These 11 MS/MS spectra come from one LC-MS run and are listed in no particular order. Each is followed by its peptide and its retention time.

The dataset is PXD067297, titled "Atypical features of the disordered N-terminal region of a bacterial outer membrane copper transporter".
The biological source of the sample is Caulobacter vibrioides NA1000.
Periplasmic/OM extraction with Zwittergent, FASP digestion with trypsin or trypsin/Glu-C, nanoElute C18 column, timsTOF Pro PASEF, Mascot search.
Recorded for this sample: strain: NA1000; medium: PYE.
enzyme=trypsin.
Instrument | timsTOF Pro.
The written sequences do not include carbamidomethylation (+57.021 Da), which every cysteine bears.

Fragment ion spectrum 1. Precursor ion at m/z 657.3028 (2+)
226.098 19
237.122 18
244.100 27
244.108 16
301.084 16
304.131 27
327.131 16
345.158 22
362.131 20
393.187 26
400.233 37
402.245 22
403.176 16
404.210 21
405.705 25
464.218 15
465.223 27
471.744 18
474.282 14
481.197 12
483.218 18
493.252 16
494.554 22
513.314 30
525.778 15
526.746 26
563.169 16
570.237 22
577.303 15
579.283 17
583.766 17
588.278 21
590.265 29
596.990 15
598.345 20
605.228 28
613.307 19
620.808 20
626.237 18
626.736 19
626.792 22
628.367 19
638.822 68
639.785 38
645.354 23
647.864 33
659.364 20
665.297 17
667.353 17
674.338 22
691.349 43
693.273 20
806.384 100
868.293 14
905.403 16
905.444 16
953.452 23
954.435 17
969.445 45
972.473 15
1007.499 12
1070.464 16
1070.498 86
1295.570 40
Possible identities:
1) GWTYDNIAAM[+15.9949]R 99%
Peak assignments: {"806.384": "y7", "1070.498": "y9", "969.445": "y8", "691.349": "y6", "400.233": "y4-CH4SO", "513.314": "y5-CH4SO", "605.228": "b5-H2O", "393.187": "y3", "526.746": "y9-H2O++", "345.158": "b3", "674.338": "y6-NH3", "226.098": "b2-H2O", "244.108": "b2", "905.444": "y8-CH4SO", "577.303": "y5"}
tR = 30.8 min

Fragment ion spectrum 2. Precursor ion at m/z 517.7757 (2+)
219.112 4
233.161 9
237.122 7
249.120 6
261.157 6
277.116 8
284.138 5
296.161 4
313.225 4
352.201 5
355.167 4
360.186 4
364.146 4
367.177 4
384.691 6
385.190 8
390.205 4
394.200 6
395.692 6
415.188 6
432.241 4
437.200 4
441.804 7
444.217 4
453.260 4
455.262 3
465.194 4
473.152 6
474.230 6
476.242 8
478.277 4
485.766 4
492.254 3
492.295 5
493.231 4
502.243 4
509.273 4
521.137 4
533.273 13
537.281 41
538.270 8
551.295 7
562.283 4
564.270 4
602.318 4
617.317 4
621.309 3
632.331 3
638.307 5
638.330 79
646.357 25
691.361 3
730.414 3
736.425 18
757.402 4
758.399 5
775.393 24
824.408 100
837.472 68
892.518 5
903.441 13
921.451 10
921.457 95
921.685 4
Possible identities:
1) LPWTFQSR 99%
Peak assignments: {"824.408": "y6", "921.457": "y7", "638.330": "y5", "537.281": "y4", "903.441": "y7-H2O", "385.190": "internal PWT", "390.205": "y3", "367.177": "internal PWT-H2O", "621.309": "y5-NH3"}
tR = 36.8 min

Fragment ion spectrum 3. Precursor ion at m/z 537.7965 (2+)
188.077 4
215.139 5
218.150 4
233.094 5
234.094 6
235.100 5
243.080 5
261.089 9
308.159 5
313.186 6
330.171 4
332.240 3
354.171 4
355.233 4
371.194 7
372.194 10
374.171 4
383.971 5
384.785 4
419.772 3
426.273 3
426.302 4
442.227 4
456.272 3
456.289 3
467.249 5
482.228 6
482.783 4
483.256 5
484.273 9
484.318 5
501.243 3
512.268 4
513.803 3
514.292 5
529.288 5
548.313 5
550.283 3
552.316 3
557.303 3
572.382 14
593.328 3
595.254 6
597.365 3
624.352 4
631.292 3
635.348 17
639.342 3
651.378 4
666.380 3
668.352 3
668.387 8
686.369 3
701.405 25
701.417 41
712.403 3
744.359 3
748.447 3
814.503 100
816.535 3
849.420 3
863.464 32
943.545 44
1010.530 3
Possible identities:
1) MEIEQILAK 99%
Peak assignments: {"814.503": "y7", "943.545": "y8", "701.417": "y6", "572.382": "y5", "484.273": "internal IEQI", "261.089": "b2", "371.194": "internal IEQ", "243.080": "b2-H2O", "529.288": "precursor-NH3++", "233.094": "a2", "374.171": "b3", "218.150": "y2", "355.233": "internal QIL", "744.359": "b6", "426.273": "internal QILA"}
tR = 38.6 min

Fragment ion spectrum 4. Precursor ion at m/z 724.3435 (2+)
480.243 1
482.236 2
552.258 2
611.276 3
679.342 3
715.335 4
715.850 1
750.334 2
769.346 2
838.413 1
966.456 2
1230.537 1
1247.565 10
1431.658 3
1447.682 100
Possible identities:
1) TVGSHESAAQFDAK 99%
Peak assignments: {"1447.682": "precursor", "1247.565": "y12", "715.335": "precursor-H2O++", "611.276": "b6", "679.342": "y6", "966.456": "y9", "552.258": "y10++", "769.346": "b8", "482.236": "b5", "480.243": "y4", "1230.537": "b12"}
tR = 14.4 min

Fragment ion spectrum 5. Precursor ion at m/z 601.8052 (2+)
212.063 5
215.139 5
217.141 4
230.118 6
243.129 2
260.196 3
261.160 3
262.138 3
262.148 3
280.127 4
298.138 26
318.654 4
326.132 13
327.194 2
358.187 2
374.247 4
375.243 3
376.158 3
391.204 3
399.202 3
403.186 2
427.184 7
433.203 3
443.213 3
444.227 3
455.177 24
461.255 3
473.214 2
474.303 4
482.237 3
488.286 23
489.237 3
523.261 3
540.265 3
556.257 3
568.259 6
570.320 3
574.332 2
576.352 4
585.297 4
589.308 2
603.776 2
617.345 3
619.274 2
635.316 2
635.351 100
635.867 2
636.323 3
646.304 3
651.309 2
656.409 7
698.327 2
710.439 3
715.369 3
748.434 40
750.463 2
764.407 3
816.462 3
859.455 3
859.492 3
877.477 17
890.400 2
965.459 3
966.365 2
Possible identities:
1) [-17.0265]-QDVEIFNNLK 99%
Peak assignments: {"635.351": "y5", "748.434": "y6", "298.138": "a3", "455.177": "b4", "488.286": "y4", "877.477": "y7", "326.132": "b3", "427.184": "a4", "568.259": "b5", "859.455": "y7-H2O", "540.265": "a5", "261.160": "internal IF", "260.196": "y2", "376.158": "internal FNN"}
tR = 46.5 min

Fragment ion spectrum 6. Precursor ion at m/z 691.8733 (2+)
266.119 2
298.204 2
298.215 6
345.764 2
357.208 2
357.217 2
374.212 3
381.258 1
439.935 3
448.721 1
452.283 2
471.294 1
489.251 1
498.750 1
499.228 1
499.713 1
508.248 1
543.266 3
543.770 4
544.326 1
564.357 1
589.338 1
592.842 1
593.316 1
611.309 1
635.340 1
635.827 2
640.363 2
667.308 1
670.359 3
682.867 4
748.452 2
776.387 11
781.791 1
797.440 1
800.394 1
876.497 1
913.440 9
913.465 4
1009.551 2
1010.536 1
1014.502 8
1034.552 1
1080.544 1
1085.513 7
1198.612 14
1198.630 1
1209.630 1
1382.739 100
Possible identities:
1) IALATHSTVDAQR 99%
Peak assignments: {"1382.739": "precursor", "1198.612": "y11", "776.387": "y7", "913.440": "y8", "1014.502": "y9", "1085.513": "y10", "298.215": "b3", "682.867": "precursor-H2O++", "543.770": "y10++ isotope", "543.266": "y10++", "374.212": "y3", "1009.551": "b10", "452.283": "b5-H2O", "635.340": "y12++", "589.338": "b6-H2O", "498.750": "y9-H2O++", "448.721": "y8-NH3++", "876.497": "b9-H2O"}
tR = 18.7 min

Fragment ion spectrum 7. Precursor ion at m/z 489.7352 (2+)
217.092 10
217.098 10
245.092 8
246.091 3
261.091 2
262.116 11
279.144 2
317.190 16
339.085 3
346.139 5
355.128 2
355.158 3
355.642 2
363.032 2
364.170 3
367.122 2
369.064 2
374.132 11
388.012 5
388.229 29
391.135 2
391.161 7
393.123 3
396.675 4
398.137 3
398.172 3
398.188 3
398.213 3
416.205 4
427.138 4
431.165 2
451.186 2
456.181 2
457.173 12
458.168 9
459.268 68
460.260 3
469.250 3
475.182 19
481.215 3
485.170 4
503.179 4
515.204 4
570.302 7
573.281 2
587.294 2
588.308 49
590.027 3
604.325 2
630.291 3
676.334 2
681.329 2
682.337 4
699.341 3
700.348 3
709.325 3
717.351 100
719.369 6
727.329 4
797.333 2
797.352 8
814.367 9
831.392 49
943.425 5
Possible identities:
1) FNEEAAAAR 99%
Peak assignments: {"717.351": "y7", "459.268": "y5", "588.308": "y6", "831.392": "y8", "388.229": "y4", "317.190": "y3", "374.132": "b3-NH3", "262.116": "b2", "814.367": "y8-NH3", "245.092": "b2-NH3", "391.161": "b3", "570.302": "y6-H2O", "503.179": "b4-NH3", "416.205": "y8++", "699.341": "y7-H2O", "481.215": "precursor-NH3++"}
tR = 13.4 min

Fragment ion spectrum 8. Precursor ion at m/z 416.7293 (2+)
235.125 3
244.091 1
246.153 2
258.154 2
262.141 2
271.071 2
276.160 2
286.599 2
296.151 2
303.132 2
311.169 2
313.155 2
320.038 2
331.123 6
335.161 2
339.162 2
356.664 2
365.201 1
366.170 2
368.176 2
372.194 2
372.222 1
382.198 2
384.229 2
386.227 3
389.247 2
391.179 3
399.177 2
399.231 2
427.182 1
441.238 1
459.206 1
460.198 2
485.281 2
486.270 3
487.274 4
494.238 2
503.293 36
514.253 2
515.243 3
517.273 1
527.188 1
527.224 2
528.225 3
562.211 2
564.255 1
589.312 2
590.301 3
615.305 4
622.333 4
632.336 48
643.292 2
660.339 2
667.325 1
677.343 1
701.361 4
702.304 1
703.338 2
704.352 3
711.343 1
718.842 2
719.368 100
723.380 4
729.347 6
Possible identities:
1) LSENLTR 98%
Peak assignments: {"719.368": "y6", "632.336": "y5", "503.293": "y4", "331.123": "internal SEN", "615.305": "y5-NH3", "701.361": "y6-H2O", "486.270": "y4-NH3", "389.247": "y3", "258.154": "y2-H2O", "485.281": "y4-H2O", "244.091": "internal EN", "427.182": "b4-NH3", "372.222": "y3-NH3"}
tR = 15.9 min

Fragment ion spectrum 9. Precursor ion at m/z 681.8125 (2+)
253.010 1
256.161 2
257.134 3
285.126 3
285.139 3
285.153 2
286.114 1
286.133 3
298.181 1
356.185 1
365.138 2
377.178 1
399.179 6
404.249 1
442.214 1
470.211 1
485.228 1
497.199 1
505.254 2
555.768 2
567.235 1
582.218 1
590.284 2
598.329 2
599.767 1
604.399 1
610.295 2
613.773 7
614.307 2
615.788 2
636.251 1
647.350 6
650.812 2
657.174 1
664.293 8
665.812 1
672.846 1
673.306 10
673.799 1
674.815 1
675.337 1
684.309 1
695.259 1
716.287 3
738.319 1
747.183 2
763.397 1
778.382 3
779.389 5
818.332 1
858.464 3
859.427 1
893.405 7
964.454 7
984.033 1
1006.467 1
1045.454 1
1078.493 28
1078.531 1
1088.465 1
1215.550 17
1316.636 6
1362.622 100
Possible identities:
1) FHNADMTGSNLR 99%
Peak assignments: {"1362.622": "precursor", "1078.493": "y10", "1215.550": "y11", "673.306": "precursor-NH3++", "893.405": "y8", "964.454": "y9", "647.350": "y6", "399.179": "b3", "285.139": "b2", "778.382": "y7", "716.287": "b6", "567.235": "b5-H2O", "470.211": "b4", "599.767": "y11-NH3++"}
tR = 17.4 min

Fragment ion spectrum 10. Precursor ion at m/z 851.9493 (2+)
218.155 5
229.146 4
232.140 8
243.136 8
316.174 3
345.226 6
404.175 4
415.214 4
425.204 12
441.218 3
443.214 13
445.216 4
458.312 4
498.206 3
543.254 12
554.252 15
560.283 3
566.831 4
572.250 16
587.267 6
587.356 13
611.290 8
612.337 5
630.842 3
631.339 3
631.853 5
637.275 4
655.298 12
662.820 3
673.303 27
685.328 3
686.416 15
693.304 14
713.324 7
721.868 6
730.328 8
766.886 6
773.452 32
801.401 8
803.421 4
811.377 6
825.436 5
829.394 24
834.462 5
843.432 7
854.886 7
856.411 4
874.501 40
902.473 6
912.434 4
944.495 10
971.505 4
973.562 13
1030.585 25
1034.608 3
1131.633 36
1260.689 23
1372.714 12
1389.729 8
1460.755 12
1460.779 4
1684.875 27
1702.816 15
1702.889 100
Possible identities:
1) ELAEETGVTSVELLGR 99%
Peak assignments: {"1702.889": "precursor", "874.501": "y8", "1131.633": "y11", "773.452": "y7", "673.303": "b6", "1030.585": "y10", "829.394": "b8", "1260.689": "y12", "572.250": "b5", "686.416": "y6", "554.252": "b5-H2O", "973.562": "y9", "443.214": "b4", "587.356": "y5", "425.204": "b4-H2O", "1460.755": "y14", "655.298": "b6-H2O", "1372.714": "y13-NH3", "232.140": "y2", "243.136": "b2", "730.328": "b7", "1389.729": "y13", "801.401": "a8", "843.432": "precursor-NH3++", "811.377": "b8-H2O", "345.226": "y3", "721.868": "y14-H2O++", "912.434": "b9-H2O", "458.312": "y4", "631.339": "y12++ isotope", "630.842": "y12++"}
tR = 40.8 min

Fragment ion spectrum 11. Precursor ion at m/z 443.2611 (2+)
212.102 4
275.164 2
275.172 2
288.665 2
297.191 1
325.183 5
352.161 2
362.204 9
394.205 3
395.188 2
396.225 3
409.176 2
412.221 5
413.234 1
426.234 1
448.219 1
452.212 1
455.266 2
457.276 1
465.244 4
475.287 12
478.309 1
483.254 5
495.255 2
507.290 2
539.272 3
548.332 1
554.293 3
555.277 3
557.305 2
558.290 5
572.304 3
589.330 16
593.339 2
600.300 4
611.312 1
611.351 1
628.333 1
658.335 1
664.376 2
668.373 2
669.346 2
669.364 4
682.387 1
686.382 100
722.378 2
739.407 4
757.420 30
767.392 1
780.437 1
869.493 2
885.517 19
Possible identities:
1) KAPNLSAGK 99%
Peak assignments: {"686.382": "y7", "757.420": "y8", "885.517": "precursor", "589.330": "y6", "475.287": "y5", "362.204": "y4", "483.254": "internal PNLSA", "412.221": "internal PNLS", "739.407": "b8", "212.102": "internal PN", "572.304": "y6-NH3", "396.225": "internal APNL", "394.205": "b4-NH3", "275.172": "y3", "507.290": "b5-NH3", "664.376": "b7-H2O", "722.378": "b8-NH3", "668.373": "y7-H2O", "593.339": "b6-H2O", "611.351": "b6", "457.276": "y5-H2O", "297.191": "b3", "682.387": "b7"}
tR = 10.0 min